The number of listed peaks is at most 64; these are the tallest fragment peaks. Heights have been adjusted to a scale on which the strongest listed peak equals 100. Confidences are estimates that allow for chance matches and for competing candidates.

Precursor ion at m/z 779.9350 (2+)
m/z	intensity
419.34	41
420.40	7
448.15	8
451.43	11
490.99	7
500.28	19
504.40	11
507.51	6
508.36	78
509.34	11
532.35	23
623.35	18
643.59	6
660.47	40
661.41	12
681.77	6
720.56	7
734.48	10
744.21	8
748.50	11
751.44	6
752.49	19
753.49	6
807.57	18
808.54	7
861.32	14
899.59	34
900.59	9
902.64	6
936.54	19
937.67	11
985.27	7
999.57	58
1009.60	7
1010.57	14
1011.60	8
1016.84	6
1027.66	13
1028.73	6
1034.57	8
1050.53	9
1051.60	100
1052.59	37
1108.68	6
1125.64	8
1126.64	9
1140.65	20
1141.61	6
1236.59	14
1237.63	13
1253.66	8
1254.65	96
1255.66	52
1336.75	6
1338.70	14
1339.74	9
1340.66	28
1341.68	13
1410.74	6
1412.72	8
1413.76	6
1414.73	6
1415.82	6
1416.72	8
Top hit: [+304.2054]-NLQFEDGK[+304.2054], near certain
Molecular formula: C55[13C]14H111N17[15N]2O21
Matched intensity: 55%
Backbone bonds with an ion: 7 of 7
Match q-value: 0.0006
Residues whose order the peaks leave open: none
Fragment annotation: 419.34 -> b1, 420.40 -> b1 M+1, 451.43 -> y1, 504.40 -> a2, 508.36 -> y2, 509.34 -> y2 M+1, 532.35 -> b2, 623.35 -> y3, 660.47 -> b3, 661.41 -> b3 M+1, 734.48 -> y4-H2O, 752.49 -> y4, 753.49 -> y4 M+1, 807.57 -> b4, 808.54 -> b4 M+1, 899.59 -> y5, 900.59 -> y5 M+1, 936.54 -> b5, 937.67 -> b5 M+1, 1009.60 -> y6-H2O, 1010.57 -> y6-NH3, 1011.60 -> y6-NH3 M+1, 1027.66 -> y6, 1028.73 -> y6 M+1, 1034.57 -> b6-NH3, 1051.60 -> b6, 1052.59 -> b6 M+1, 1108.68 -> b7, 1140.65 -> y7, 1141.61 -> y7 M+1

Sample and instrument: In terms of species, the sample is from Rattus rattus. Sample details: material: INS-1E insulinoma cells; strain: INS-1E. Cleavage enzyme: trypsin. Fragmentation by CID; spectra measured on LTQ Orbitrap Velos. Fragment tolerance: 0.5 m/z.